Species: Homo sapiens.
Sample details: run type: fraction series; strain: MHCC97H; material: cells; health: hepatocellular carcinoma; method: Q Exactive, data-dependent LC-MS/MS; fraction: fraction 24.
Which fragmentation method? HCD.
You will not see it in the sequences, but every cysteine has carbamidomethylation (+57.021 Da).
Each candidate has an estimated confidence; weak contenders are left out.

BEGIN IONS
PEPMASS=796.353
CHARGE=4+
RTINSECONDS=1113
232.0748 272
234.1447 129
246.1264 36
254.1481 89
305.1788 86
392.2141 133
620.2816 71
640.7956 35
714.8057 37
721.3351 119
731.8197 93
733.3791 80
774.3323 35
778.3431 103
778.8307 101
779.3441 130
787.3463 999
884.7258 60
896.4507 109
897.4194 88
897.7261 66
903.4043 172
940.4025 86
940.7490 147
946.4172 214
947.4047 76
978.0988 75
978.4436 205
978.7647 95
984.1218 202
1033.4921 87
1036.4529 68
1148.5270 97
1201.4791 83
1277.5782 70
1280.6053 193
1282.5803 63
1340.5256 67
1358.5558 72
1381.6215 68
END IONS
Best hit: ACLEGSINEHSAHCPHTPEFSVTGGTEEK as its M+1 isotope
ID confidence: more likely than not
Competing matches: ACLEGSIN[Deamidated]EHSAHCPHTPEFSVTGGTEEK (less likely)
Deamidation and a 13C precursor both add about 1 Da.
Protein match: RPA-interacting protein (RPAIN, Q86UA6)
Protein's organism: Homo sapiens
Measured neutral mass: 3181.383 Da (M+1 peak)
Ion assignments (best match):
y6: 620.28
y7: 721.34
y12: 1280.61
y12(2+): 640.80
y13: 1381.62
y23(2+): 1282.58
y25(3+): 903.40
y26(3+): 946.42
y27(3+): 984.12
y28(4+): 778.34
b2: 232.07